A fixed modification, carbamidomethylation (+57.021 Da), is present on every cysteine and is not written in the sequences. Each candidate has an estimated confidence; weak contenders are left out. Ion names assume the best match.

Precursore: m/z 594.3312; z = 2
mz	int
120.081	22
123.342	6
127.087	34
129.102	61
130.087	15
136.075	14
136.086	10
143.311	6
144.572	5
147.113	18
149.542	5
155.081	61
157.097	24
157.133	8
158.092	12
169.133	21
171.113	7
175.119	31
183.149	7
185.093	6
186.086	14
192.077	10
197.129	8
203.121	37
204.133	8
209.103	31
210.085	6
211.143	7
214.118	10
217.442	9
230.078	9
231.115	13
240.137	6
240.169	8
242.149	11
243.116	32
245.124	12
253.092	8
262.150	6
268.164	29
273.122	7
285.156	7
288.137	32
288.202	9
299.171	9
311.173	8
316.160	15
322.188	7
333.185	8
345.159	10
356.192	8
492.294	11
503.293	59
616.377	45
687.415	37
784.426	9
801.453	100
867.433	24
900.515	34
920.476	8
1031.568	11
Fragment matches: y(1)+ +R at 175.12, y(2)+ +S at 262.15, y(3)+ +A at 333.19, y(5)+ +GL at 503.29, y(6)+ +L at 616.38, y(7)+ +A at 687.42, y(8)+ +N at 801.45, y(9)+ +V at 900.52, y(10)+ +M at 1031.57, b(2)+ +GV at 157.10, b(3)+ +M at 288.14, y(1)-NH3+ at 158.09, y(2)-NH3+ at 245.12, y(3)-NH3+ at 316.16, y(8)-NH3+ at 784.43, a(2)+ at 129.10, LG internal at 171.11, NA internal at 186.09, VM-CO internal at 203.12, VN internal at 214.12, VM internal at 231.12, ALG internal at 242.15, VNA internal at 285.16, NAL internal at 299.17, MVN internal at 345.16, NALG internal at 356.19
Rank 1: GVMVNALGLASR (confidence 99%)
Error: -1.2 ppm
Cleavages seen: 9 of 11
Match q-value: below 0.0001
Protein match: Peptidase T (pepT, B4EVF6)
Residues: 229-240
Taxon: Proteus mirabilis
Neutral mass: 1186.648 Da
Residues the ladder does not order: G1-V2, G8-L9

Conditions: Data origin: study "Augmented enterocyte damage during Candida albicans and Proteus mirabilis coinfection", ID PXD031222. Species listed for the study: Candida albicans and Proteus mirabilis HI4320. Sample details: strain: HI4320; medium: KBM cell culture medium; treatment: none (unconditioned medium); time: 5 h. Protease for the digest: trypsin. Instrument for these spectra: Q Exactive HF.